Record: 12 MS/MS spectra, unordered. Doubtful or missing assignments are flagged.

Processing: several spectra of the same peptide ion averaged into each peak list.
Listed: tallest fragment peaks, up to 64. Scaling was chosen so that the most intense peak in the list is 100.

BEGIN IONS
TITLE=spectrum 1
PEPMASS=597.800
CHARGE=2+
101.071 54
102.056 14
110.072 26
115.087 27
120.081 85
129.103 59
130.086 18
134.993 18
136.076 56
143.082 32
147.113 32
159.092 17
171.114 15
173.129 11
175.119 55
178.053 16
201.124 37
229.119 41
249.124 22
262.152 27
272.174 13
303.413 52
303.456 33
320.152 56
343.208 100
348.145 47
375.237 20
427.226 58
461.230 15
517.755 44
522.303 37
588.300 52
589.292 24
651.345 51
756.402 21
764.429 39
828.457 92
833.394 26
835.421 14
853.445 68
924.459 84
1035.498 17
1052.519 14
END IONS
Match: AAQC[+57.0215]LEFISR [99%]
Cleavages seen: 8 of 9
Peak annotations:
101.07	immonium Q
102.06	immonium E
115.09	a2
120.08	immonium F
143.08	b2
175.12	y1
262.15	y2
375.24	y3
517.76	y8-H2O^2+
522.30	y4
589.29	parent-NH3^2+
651.35	y5
764.43	y6
924.46	y7
1035.50	y8-NH3
1052.52	y8

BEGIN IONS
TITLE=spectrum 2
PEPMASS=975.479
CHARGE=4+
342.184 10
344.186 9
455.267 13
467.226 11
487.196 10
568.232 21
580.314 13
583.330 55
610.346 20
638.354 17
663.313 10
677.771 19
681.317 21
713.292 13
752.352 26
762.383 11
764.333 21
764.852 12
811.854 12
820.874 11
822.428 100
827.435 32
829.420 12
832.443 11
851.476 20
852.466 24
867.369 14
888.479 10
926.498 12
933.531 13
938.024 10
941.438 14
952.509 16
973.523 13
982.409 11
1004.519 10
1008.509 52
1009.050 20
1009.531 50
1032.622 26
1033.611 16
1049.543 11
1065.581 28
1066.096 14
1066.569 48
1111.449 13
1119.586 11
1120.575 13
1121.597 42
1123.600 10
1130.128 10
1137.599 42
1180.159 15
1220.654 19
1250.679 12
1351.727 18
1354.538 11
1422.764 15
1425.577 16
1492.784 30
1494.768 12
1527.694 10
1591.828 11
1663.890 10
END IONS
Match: AEFYADLNRDFNALMAGETSFLATLANTSALLYER [90%]
Cleavages seen: 11 of 34
Peak annotations:
467.23	y3
580.31	y4
663.31	b11-NH3^2+
764.33	b13^2+
820.87	b14^2+
851.48	y7
941.44	b17-H2O^2+
952.51	y8
1049.54	y9-NH3
1066.57	y9
1119.59	y10-H2O
1120.58	y10-NH3
1137.60	y10
1250.68	y11
1351.73	y12
1422.76	y13
1527.69	b13

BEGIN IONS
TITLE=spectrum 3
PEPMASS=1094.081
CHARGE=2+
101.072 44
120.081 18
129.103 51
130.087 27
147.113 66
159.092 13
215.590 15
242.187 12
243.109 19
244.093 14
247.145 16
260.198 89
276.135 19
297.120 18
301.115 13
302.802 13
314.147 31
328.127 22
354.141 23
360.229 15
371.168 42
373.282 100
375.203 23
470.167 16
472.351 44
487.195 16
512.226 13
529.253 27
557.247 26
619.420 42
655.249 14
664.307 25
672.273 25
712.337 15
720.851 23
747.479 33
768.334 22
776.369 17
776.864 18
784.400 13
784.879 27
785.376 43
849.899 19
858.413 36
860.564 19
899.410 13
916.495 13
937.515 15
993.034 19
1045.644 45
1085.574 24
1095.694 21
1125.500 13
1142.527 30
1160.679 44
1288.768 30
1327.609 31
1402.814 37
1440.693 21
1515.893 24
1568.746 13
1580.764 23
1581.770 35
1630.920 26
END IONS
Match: ANQGWDLNKDGQIQFVLLK [99%]
Cleavages seen: 15 of 18 | Taxon: Escherichia coli
Peak annotations:
101.07	immonium Q
120.08	immonium F
129.10	y1-H2O
130.09	y1-NH3
147.11	y1
159.09	immonium W
242.19	y2-H2O
243.11	int(NQ)
247.15	int(FV)
260.20	y2
276.14	int(QF)
297.12	b3-NH3
301.12	int(DGQ)
314.15	b3
354.14	b4-NH3
360.23	int(FVL)
371.17	b4
373.28	y3
375.20	int(QFV)
472.35	y4
487.20	int(QGWD)
529.25	a5
557.25	b5
619.42	y5
655.25	b6-NH3
664.31	b12^2+
672.27	b6
712.34	b13-NH3^2+
720.85	b13^2+
747.48	y6
768.33	b7-NH3
776.37	b14-NH3^2+
776.86	b14-NH3^2+ iso1
784.88	b14^2+
785.38	b14^2+ iso1
849.90	b15-NH3^2+
858.41	b15^2+
860.56	y7
899.41	b8
937.52	y16^2+
993.03	y17-NH3^2+
1045.64	y9
1085.57	parent-NH3^2+
1125.50	b10-NH3
1142.53	b10
1160.68	y10
1288.77	y11
1327.61	b12
1402.81	y12
1440.69	b13
1515.89	y13
1568.75	b14
1630.92	y14

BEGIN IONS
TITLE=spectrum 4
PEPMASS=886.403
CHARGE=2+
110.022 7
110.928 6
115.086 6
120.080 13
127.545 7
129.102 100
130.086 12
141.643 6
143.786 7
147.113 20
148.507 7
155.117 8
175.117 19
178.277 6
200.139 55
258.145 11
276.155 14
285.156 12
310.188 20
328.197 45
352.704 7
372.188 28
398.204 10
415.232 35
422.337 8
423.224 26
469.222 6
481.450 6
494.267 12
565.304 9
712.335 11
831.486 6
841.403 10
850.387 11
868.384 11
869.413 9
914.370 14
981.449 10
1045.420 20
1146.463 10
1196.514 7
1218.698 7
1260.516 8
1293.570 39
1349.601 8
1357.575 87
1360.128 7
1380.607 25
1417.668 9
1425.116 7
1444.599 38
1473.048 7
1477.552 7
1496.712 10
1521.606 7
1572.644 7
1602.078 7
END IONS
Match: AKQSPNTMSDM[+15.9949]AAFEK [98%]
Cleavages seen: 13 of 15 | Taxon: Escherichia coli
Peak annotations:
120.08	immonium F
129.10	y1-H2O
130.09	y1-NH3
147.11	y1
200.14	b2
258.15	y2-H2O
276.16	y2
310.19	b3-H2O
328.20	b3
398.20	b4-NH3
415.23	b4
423.22	y3
494.27	y4
565.30	y5
712.34	y6
841.40	b8-NH3
850.39	y8-CH4SO
914.37	y8
1045.42	y9
1146.46	y10
1196.51	y11-CH4SO
1260.52	y11
1293.57	y12-CH4SO
1349.60	b13
1357.58	y12
1380.61	y13-CH4SO
1444.60	y13
1572.64	y14

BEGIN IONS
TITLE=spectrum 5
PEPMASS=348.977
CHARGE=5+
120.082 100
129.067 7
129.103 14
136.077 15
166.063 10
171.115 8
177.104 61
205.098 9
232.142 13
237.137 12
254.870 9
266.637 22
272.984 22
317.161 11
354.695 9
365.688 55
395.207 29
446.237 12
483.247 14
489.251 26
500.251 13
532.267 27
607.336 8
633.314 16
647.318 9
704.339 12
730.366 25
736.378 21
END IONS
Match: AGFEVRDVHPTHYGR [99%]
Cleavages seen: 8 of 14 | Taxon: Escherichia coli
Peak annotations:
120.08	immonium F
129.07	b2
136.08	immonium Y
177.10	int(GF-CO)
205.10	int(GF)
232.14	y2
237.14	int(VH)
266.64	y4^2+
317.16	y5^2+
365.69	y6^2+
395.21	y3
446.24	y11^3+
489.25	y12^3+
500.25	int(EVRD)
532.27	y4
633.31	y5
730.37	y6

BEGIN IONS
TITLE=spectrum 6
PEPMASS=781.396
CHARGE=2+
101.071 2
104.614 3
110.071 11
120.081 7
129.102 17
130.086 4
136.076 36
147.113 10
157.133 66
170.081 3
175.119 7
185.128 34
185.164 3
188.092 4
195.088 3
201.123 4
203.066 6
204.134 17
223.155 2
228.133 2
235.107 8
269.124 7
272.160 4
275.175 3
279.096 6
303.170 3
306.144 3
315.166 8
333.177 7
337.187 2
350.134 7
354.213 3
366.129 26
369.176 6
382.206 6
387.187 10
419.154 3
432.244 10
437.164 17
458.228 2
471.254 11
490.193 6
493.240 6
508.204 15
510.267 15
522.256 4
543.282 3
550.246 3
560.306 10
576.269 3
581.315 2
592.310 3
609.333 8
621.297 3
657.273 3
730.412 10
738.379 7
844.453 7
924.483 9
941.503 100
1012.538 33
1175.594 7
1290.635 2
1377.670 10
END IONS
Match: AISDYAPNGLQVEGK [99%]
Cleavages seen: 12 of 14 | Taxon: Escherichia coli
Peak annotations:
101.07	immonium Q
129.10	y1-H2O
130.09	y1-NH3
136.08	immonium Y
147.11	y1
157.13	a2
185.13	b2
201.12	int(IS)
203.07	int(SD)
204.13	y2
228.13	int(QV)
235.11	int(YA)
269.12	int(PNG)
272.16	b3
279.10	int(DY)
315.17	y3-H2O
333.18	y3
350.13	int(DYA)
366.13	int(SDY)
369.18	b4-H2O
382.21	int(PNGL)
387.19	b4
432.24	y4
437.16	int(SDYA)
471.25	y9^2+
510.27	int(PNGLQ)
522.26	a5
543.28	y5-NH3
550.25	b5
560.31	y5
609.33	int(PNGLQV)
621.30	b6
730.41	y7
844.45	y8
924.48	y9-NH3
941.50	y9
1012.54	y10
1175.59	y11
1290.64	y12
1377.67	y13

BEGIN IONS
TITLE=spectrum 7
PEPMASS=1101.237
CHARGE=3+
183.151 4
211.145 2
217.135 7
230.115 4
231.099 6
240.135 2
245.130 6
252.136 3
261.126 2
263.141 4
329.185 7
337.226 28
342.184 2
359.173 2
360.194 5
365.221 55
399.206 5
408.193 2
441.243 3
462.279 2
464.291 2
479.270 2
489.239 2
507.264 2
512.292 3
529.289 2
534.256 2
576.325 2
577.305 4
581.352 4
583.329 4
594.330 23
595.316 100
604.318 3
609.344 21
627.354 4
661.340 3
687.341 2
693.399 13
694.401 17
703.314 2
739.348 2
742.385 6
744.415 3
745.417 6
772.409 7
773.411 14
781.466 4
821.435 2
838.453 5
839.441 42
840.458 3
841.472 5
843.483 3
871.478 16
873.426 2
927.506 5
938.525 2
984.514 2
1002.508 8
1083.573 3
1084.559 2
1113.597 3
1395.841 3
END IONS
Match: ANDGKLLPN[+0.9840]FIFVAN[+0.9840]IESKDPQQIISGNEK [35%]; else AN[+0.9840]DGKLLPNFIFVAN[+0.9840]IESKDPQQIISGNEK [15%]; else LARQLYASAFPLIDVTVM[+15.9949]PDDEIMQHRR [15%]; else AN[+0.9840]DGKLLPN[+0.9840]FIFVANIESKDPQQIISGNEK [10%]
Peak annotations (best match):
534.26	y5
694.40	b7-H2O
742.39	y7-H2O
871.48	y8-NH3
1113.60	y10

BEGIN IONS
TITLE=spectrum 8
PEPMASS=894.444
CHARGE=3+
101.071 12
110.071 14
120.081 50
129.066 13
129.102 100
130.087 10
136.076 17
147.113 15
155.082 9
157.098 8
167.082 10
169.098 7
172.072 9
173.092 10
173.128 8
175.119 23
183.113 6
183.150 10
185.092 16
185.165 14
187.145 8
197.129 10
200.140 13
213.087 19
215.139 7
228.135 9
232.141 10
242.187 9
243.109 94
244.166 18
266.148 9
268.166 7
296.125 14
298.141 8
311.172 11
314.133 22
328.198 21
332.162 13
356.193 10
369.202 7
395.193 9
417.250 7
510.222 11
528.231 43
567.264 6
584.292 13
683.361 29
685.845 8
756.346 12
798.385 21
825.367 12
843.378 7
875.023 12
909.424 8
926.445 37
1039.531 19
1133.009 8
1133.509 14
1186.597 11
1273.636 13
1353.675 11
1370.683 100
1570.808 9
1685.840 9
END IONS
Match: AGNLPDTVDIDSIPSFIQDVNTHGR [99%]
Cleavages seen: 16 of 24 | Taxon: Escherichia coli
Peak annotations:
101.07	a2
110.07	immonium H
120.08	immonium F
129.07	b2
157.10	int(PS-CO)
167.08	int(PS-H2O)
172.07	int(GN)
175.12	y1
185.09	int(PS)
200.14	int(NL-CO)
213.09	int(PD)
228.14	int(NL)
232.14	y2
243.11	b3
296.13	int(PDT-H2O)
314.13	int(PDT)
328.20	a4
332.16	int(PSF)
356.19	b4
369.20	y3
528.23	int(PDTVD)
567.26	y5-NH3
584.29	y5
683.36	y6
685.85	y12^2+
798.39	y7
909.42	y8-NH3
926.45	y8
1039.53	y9
1186.60	y10
1273.64	y11
1370.68	y12
1570.81	y14
1685.84	y15

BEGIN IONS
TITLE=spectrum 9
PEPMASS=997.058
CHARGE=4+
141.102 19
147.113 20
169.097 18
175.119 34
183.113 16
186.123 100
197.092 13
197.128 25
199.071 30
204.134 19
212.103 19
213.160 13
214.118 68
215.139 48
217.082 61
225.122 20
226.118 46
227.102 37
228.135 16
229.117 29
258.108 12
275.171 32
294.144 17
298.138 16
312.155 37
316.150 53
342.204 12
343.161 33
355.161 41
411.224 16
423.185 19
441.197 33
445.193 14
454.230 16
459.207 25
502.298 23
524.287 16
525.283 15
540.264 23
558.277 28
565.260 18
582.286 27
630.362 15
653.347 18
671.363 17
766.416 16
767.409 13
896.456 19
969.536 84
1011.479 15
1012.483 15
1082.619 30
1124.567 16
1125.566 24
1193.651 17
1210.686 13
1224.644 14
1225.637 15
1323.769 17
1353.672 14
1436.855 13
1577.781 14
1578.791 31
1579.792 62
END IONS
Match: ALALHTVSGQKILYPQDREISEVLLQLPELQNIAGK [90%]
Cleavages seen: 10 of 35 | Taxon: Escherichia coli
Peak annotations:
147.11	y1
186.12	y2-H2O
204.13	y2
275.17	y3
298.14	int(SEV-H2O)
316.15	int(SEV)
342.20	int(EVL)
459.21	int(EISE)
502.30	y5
582.29	int(PELQN)
630.36	y6
969.54	y9
1082.62	y10
1193.65	y11-NH3
1210.69	y11
1323.77	y12
1436.86	y13

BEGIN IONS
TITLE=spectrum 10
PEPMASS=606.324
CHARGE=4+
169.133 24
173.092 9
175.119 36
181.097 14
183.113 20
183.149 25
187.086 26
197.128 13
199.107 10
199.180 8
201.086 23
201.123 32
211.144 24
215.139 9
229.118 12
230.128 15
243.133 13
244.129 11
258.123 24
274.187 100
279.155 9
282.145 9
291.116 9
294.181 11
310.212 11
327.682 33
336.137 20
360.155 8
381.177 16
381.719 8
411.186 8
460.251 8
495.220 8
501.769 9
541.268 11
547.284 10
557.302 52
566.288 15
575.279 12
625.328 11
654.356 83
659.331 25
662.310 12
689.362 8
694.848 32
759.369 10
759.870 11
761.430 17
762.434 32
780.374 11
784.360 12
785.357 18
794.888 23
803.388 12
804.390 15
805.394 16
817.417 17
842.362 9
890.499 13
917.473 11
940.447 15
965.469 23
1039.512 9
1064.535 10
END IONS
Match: AATPLVSAEVRENPGIYPPADVR [90%]
Cleavages seen: 7 of 22 | Taxon: Escherichia coli
Peak annotations:
175.12	y1
244.13	b3
274.19	y2
279.16	y5^2+
310.21	int(PLV)
327.68	y6^2+
381.18	int(PPAD)
460.25	y4
557.30	y5
625.33	int(PGIYPP)
654.36	y6
817.42	y7

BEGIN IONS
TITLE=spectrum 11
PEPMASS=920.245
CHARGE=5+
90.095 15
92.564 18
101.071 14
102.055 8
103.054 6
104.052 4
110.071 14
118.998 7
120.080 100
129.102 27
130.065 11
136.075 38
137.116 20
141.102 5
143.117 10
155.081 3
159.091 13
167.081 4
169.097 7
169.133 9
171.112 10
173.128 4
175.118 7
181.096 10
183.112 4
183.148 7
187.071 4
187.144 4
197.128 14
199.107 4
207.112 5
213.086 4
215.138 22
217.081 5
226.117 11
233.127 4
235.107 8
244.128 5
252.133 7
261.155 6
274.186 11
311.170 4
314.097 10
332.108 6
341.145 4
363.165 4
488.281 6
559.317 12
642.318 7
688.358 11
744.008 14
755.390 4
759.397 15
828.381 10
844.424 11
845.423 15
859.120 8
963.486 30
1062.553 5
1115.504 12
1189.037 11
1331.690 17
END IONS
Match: ADAQKAADNKKPVNSWTC[+57.0215]EDFLAVDESFQPTAVGFAEALNNK [90%]
Cleavages seen: 11 of 41 | Taxon: Escherichia coli
Peak annotations:
101.07	immonium Q
102.06	immonium E
120.08	immonium F
129.10	y1-H2O
159.09	immonium W
187.07	b2
244.13	y2-NH3
261.16	y2
311.17	int(PVN)
314.10	int(DES-H2O)
332.11	int(DES)
363.17	int(SFQ)
488.28	y4
559.32	y5
688.36	y6
744.01	b20^3+
759.40	y7
963.49	y9
1062.55	y10
1115.50	b20^2+
1189.04	b21^2+
1331.69	y13

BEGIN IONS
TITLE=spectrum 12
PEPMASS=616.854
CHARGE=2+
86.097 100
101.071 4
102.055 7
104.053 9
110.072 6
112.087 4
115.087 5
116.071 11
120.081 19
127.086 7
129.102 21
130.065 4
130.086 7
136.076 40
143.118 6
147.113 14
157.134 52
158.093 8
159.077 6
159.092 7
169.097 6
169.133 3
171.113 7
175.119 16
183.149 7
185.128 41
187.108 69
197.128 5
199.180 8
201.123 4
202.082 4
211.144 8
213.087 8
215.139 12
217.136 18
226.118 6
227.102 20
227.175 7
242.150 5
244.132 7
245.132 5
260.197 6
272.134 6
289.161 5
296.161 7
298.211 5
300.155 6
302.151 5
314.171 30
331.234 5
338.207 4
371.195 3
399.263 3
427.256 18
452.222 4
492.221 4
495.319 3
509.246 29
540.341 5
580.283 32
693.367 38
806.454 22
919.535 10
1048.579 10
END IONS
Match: AIELLLAGYGGR [99%]
Cleavages seen: 9 of 11
Peak annotations:
86.10	immonium L/I
102.06	immonium E
112.09	immonium R-NH3
136.08	immonium Y
157.13	a2
158.09	y1-NH3
175.12	y1
185.13	b2
199.18	int(LL-CO)
227.18	int(LL)
242.15	int(LAG)
272.13	y3-NH3
289.16	y3
296.16	b3-H2O
298.21	int(LLA)
314.17	b3
399.26	a4
427.26	b4
452.22	y4
492.22	y5-NH3
509.25	y5
540.34	b5
580.28	y6
693.37	y7
806.45	y8
919.54	y9
1048.58	y10

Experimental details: Source species: Escherichia coli. Method used for fragmentation: HCD.